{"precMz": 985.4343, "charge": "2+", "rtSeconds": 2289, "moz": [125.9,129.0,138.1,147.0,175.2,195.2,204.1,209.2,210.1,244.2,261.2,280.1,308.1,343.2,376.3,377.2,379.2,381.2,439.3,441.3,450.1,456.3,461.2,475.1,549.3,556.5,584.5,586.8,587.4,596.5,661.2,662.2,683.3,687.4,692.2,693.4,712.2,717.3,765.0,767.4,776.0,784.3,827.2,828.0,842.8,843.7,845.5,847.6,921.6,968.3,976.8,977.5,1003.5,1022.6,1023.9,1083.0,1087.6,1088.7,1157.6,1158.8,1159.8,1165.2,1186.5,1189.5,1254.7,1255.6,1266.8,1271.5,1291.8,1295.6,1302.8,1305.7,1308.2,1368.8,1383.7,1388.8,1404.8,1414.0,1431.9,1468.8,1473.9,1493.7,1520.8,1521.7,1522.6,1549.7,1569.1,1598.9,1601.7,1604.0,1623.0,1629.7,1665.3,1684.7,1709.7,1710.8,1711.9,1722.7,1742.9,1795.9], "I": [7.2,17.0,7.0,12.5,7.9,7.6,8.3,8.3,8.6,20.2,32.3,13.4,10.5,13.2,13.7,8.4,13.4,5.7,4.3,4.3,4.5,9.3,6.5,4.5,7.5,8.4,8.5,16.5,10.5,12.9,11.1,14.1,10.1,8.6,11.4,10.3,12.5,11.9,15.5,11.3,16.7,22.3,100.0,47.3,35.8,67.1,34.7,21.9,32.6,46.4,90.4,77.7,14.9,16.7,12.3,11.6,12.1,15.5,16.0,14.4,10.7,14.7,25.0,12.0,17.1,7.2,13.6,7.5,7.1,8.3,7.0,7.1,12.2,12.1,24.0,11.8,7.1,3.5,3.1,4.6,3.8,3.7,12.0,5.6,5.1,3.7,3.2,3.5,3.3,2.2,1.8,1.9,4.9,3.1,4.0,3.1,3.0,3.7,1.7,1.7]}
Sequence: C(+57.02)FAAHEEEIVTSGYDNK
Conf.: 0.99
PTMs: carbamidomethylation on C1
Chemical formula: C84H124N22O31S
Monoisotopic mass: 1968.8524 Da
Error: +0.9 ppm
Intensity explained: 31%
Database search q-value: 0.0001
Fragment annotation: 129.0 [y1-18], 147.0 [y1], 244.2 [y2-17], 261.2 [y2], 280.1 [a2], 308.1 [b2], 376.3 [y3], 379.2 [b3], 450.1 [b4], 587.4 [b5], 596.5 [y5], 683.3 [y6], 767.4 [y7-17], 784.3 [y7], 845.5 [b7], 976.8 [prec-18^2], 1087.6 [b9], 1186.5 [b10], 1254.7 [y11], 1255.6 [y11 iso1], 1383.7 [y12], 1431.9 [b13], 1520.8 [y13], 1521.7 [y13 iso1], 1709.7 [b15], 1710.8 [b15 iso1], 1795.9 [a16]

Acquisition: Sample: Arabidopsis thaliana. Sample details: material: seedlings; time: 10 days old. Enzyme: trypsin. Instrument = Orbitrap Fusion. Fragment masses are of low resolution, good to about 0.5 m/z.